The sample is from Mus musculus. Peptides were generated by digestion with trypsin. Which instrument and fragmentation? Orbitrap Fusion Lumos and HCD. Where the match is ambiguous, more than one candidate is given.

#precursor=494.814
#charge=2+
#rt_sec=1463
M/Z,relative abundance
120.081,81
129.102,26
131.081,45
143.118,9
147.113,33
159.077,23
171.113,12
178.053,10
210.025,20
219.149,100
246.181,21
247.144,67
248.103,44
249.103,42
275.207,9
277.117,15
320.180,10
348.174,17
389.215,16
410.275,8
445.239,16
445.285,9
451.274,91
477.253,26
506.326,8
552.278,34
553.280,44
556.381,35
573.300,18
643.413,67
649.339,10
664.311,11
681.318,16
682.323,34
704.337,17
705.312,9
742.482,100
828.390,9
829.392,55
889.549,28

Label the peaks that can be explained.
120.081 imm F, 129.102 y1-H2O, 147.113 y1, 219.149 a2, 247.144 b2, 275.207 y2, 410.275 int PLAK, 556.381 y5, 643.413 y6, 742.482 y7, 889.549 y8

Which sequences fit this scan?
VFVSPLAKK (prob. 0.99)
Further peaks fit a co-eluting peptide: SAFEYGGQK, 2+, precursor 493.73. Ions: 159.077 b2, 389.215 y4, 552.278 y5, 681.318 y6, 828.390 y7